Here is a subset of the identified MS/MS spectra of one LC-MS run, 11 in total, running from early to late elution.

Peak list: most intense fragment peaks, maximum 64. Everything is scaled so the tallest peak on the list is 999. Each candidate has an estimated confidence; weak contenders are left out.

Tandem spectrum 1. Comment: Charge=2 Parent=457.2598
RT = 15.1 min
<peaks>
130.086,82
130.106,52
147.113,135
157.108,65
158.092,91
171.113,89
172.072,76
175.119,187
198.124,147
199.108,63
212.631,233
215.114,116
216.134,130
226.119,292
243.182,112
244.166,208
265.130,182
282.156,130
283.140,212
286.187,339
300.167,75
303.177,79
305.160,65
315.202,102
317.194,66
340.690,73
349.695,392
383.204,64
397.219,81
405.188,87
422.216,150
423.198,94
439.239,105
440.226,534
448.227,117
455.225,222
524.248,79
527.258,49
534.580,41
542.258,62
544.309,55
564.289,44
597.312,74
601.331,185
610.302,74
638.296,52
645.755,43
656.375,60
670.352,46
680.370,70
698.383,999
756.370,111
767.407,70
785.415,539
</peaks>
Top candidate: KSPGTQAPK
Match confidence: confident
Chemical formula: C39H68N12O13
Ion assignments: y1-NH3 = 130.09; y1 = 147.11; b2-H2O = 198.12; b2-NH3 = 199.11; b2 = 216.13; y2 = 244.17; y3 = 315.20; y7-H2O++ = 340.69; y7++ = 349.70; int. PGTQA = 455.23; y5 = 544.31; y6 = 601.33; b7 = 670.35; y7-H2O = 680.37; y7 = 698.38; b8 = 767.41; y8 = 785.42

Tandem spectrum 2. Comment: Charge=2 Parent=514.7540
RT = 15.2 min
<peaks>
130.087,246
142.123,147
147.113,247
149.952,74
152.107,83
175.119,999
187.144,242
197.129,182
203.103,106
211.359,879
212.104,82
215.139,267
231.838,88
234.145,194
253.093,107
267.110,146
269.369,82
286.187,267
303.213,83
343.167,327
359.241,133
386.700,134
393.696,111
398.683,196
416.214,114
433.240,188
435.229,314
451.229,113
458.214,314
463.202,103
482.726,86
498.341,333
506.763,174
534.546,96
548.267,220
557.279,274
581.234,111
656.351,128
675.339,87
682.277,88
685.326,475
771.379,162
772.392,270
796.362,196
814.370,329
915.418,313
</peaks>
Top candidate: LTEHDQASK
Match confidence: confident
Chemical formula: C42H69N13O17
Ion assignments: y1-NH3 = 130.09; y1 = 147.11; a2 = 187.14; b2-H2O = 197.13; b2 = 215.14; y2 = 234.15; int. HD = 253.09; int. EH = 267.11; y6++ = 343.17; y7-H2O++ = 398.68; y4-NH3 = 416.21; y4 = 433.24; y8++ = 458.21; y5 = 548.27; y6 = 685.33; y7-H2O = 796.36; y7 = 814.37; y8 = 915.42

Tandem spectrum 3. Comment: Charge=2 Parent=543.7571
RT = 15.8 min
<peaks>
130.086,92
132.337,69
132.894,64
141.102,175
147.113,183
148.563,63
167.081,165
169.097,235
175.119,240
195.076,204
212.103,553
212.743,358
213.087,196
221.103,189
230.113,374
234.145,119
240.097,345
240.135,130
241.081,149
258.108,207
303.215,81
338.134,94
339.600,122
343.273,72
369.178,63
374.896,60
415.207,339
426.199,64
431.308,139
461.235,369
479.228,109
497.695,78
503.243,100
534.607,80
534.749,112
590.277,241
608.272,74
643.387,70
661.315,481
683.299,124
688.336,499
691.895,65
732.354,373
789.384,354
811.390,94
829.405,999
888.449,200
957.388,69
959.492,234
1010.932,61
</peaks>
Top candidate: QEPAAEGQEK
Match confidence: confident
Chemical formula: C44H71N13O19
Ion assignments: y1-NH3 = 130.09; int. PA-CO = 141.10; y1 = 147.11; int. PA = 169.10; a2 = 230.11; b2-H2O = 240.10; int. PAA = 240.14; b2-NH3 = 241.08; b2 = 258.11; b3-NH3 = 338.13; int. EPAA = 369.18; y8++ = 415.21; b4 = 426.20; y4 = 461.24; b5-H2O = 479.23; p-H2O++ = 534.75; y5 = 590.28; b6-H2O = 608.27; y6 = 661.32; b7 = 683.30; y7 = 732.35; y8-H2O = 811.39; y8 = 829.41

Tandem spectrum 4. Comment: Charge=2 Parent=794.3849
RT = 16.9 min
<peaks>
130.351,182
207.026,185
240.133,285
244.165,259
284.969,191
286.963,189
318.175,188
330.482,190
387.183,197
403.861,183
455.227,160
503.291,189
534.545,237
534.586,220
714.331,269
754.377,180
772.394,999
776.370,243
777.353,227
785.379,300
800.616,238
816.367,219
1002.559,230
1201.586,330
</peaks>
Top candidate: EKESENVPGDGKGNK
Match confidence: probable
Chemical formula: C64H106N20O27
Ion assignments: b2-H2O = 240.13; y3 = 318.18; b3 = 387.18; y5 = 503.29; y8-H2O = 754.38; y8 = 772.39; p-H2O++ = 785.38; b7 = 816.37; y12 = 1201.59

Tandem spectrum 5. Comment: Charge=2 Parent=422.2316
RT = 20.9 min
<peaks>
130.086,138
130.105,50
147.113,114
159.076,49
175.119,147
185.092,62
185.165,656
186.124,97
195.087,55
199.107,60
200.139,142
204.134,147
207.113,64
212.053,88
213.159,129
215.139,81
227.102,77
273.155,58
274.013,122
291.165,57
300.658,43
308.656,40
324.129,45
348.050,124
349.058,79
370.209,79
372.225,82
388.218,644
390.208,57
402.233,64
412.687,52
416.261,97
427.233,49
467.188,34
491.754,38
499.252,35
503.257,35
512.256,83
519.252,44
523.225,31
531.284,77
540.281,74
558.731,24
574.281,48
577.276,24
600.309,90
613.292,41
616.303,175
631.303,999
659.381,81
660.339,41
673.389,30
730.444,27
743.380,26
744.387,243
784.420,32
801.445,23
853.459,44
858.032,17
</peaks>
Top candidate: VLGGEPSGK
Match confidence: confident
Chemical formula: C36H62N10O13
Ion assignments: y1-NH3 = 130.09; y1 = 147.11; int. PS = 185.09; a2 = 185.17; y2-H2O = 186.12; int. EP-CO = 199.11; y2 = 204.13; b2 = 213.16; int. EP = 227.10; y3-H2O = 273.16; y3 = 291.17; y4-H2O = 370.21; y4 = 388.22; y5-H2O = 499.25; y6 = 574.28; y7-H2O = 613.29; y7 = 631.30; y8 = 744.39

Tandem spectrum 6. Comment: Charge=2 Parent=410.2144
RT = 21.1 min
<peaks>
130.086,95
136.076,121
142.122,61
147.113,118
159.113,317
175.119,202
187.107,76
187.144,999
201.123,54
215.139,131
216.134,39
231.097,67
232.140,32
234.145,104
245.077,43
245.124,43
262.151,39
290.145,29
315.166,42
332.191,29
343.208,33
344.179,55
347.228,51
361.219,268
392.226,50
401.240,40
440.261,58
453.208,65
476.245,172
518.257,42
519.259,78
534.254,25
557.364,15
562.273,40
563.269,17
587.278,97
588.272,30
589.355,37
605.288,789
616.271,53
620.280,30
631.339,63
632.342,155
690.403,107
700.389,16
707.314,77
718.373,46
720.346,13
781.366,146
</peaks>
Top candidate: TIEDVSR
Match confidence: confident
Chemical formula: C33H58N10O14
Ion assignments: int. VS-CO = 159.11; y1 = 175.12; int. VS = 187.11; a2 = 187.14; b2 = 215.14; int. ED = 245.08; y2-NH3 = 245.12; y2 = 262.15; y3-H2O = 343.21; b3 = 344.18; y3 = 361.22; y4 = 476.25; y5-H2O = 587.28; y5 = 605.29; y6 = 718.37

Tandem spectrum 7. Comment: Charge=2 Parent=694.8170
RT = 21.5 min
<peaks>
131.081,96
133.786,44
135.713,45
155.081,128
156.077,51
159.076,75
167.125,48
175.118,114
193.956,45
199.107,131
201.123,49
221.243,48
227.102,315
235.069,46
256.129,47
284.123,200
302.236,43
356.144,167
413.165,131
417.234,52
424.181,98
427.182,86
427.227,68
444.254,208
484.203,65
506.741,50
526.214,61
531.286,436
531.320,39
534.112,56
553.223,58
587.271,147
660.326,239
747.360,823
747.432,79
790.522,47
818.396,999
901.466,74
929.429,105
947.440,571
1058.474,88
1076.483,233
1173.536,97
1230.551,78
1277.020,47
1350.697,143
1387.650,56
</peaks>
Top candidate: SAGPEEASESPTAR
Match confidence: confident
Chemical formula: C55H89N17O25
Ion assignments: a2 = 131.08; int. GP = 155.08; b2 = 159.08; y1 = 175.12; int. PT = 199.11; int. PE = 227.10; int. GPE = 284.12; int. PEE = 356.14; int. GPEE = 413.17; b5-H2O = 424.18; int. PEEA = 427.18; y4-NH3 = 427.23; y4 = 444.25; y5 = 531.29; b6-H2O = 553.22; y11++ = 587.27; y6 = 660.33; y7 = 747.36; y8 = 818.40; y9-H2O = 929.43; y9 = 947.44; y10-H2O = 1058.47; y10 = 1076.48; y11 = 1173.54; y12 = 1230.55

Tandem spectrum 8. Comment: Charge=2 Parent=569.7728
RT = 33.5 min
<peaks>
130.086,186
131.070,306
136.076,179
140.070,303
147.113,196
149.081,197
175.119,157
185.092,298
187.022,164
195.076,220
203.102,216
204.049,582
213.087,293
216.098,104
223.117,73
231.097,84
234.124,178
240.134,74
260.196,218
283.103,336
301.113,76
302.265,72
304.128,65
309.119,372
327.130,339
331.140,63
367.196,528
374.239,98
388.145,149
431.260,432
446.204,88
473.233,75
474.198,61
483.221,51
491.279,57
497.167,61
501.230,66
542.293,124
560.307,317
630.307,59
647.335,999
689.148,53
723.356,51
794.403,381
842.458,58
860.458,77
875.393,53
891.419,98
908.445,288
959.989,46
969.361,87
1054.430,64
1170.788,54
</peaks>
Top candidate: ETNFSEGNLK
Match confidence: confident
Chemical formula: C48H75N13O19
Ion assignments: y1-NH3 = 130.09; y1 = 147.11; a2 = 203.10; b2-H2O = 213.09; int. TN = 216.10; b2 = 231.10; y2 = 260.20; int. EGN-H2O = 283.10; int. EGN = 301.11; b3-H2O = 327.13; y3 = 374.24; int. SEGN = 388.15; y4 = 431.26; b4-H2O = 474.20; y5-H2O = 542.29; y5 = 560.31; y6-NH3 = 630.31; y6 = 647.34; y7 = 794.40; y8-NH3 = 891.42; y8 = 908.45

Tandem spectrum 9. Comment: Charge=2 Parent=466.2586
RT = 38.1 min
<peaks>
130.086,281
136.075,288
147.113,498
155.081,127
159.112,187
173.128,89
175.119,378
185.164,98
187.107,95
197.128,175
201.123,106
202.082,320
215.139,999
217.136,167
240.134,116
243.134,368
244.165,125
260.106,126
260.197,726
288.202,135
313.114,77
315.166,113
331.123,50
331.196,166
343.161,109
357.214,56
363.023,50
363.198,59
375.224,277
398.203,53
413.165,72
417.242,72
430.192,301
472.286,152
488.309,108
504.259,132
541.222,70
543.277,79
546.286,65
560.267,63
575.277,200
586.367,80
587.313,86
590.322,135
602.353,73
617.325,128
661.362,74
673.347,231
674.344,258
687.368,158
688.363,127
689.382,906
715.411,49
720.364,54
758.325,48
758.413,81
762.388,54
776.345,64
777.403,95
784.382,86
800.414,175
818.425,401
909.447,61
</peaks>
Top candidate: LESNIDLK
Match confidence: confident
Chemical formula: C40H70N10O15
Ion assignments: y1-NH3 = 130.09; y1 = 147.11; int. SN = 202.08; a2 = 215.14; b2 = 243.13; y2 = 260.20; int. ESN-H2O = 313.11; int. SNI = 315.17; int. ESN = 331.12; int. NID = 343.16; y3-H2O = 357.21; y3 = 375.22; int. SNID = 430.19; y4 = 488.31; y5 = 602.35; y6 = 689.38; y7-H2O = 800.41; y7 = 818.43

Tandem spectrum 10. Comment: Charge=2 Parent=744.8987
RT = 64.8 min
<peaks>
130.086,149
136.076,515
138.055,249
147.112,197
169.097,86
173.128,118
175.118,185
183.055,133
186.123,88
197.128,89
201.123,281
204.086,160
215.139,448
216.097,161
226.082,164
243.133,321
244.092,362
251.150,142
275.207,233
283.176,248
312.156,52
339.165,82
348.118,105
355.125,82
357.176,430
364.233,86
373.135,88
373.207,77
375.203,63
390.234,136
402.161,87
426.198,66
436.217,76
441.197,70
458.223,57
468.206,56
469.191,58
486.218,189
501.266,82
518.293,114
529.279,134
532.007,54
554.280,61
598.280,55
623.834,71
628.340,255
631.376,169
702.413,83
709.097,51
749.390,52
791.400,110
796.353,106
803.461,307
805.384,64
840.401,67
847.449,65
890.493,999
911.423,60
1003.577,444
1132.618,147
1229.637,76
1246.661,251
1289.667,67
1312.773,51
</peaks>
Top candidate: LENELSTALQDKK
Match confidence: confident
Chemical formula: C63H109N17O24
Ion assignments: y1-NH3 = 130.09; y1 = 147.11; int. LS-CO = 173.13; int. LS = 201.12; a2 = 215.14; int. EN-CO = 216.10; int. EN-H2O = 226.08; b2 = 243.13; int. EN = 244.09; y2 = 275.21; b3-H2O = 339.17; int. ENE-H2O = 355.13; b3 = 357.18; int. ENE = 373.14; y3-NH3 = 373.21; y3 = 390.23; a4 = 458.22; b4-H2O = 468.21; b4-NH3 = 469.19; b4 = 486.22; y4-NH3 = 501.27; y4 = 518.29; y11++ = 623.83; y5 = 631.38; y6 = 702.41; y7 = 803.46; b8-H2O = 840.40; y8 = 890.49; y9 = 1003.58; y10 = 1132.62; y11-NH3 = 1229.64; y11 = 1246.66

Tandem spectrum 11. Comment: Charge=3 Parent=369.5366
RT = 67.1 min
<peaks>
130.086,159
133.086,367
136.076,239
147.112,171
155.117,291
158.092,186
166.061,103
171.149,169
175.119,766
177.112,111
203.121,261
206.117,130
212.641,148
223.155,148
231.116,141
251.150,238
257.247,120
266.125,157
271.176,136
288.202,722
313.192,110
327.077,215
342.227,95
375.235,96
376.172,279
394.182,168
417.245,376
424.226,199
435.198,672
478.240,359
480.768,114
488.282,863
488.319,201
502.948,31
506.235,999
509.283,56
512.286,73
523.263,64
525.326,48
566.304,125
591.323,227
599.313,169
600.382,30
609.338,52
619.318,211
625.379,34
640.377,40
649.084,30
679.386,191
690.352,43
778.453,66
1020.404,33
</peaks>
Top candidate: YRDAIAEIR
Match confidence: confident
Chemical formula: C48H79N15O15
Ion assignments: immonium Y = 136.08; y1-NH3 = 158.09; y1 = 175.12; y2-NH3 = 271.18; y2 = 288.20; y3 = 417.25; b3 = 435.20; a4 = 478.24; y4 = 488.28; b4 = 506.24; a5 = 591.32; b5 = 619.32; b6 = 690.35
Probably mixed in: VMVVLGPHAGK, 3+, precursor 369.88. Ions: y1 = 147.11; b2 = 231.12; y5 = 509.28; y6 = 566.30; y7 = 679.39; y8 = 778.45

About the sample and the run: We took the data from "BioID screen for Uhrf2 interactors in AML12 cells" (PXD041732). In terms of species, the sample is from Mus musculus. Experimental condition: strain: AML12; material: hepatocyte cell line cells; genotype: doxycycline-inducible Uhrf2-BioID; treatment: doxycycline + MG-132; dose: doxycycline 10 ug/ml, MG-132 5 uM; medium: DMEM, 10% FBS, 1% penicillin/streptomycin, 50 uM biotin; extract: streptavidin pull-down of biotinylated proteins. Cleavage enzyme: trypsin. Instrument = Q Exactive HF.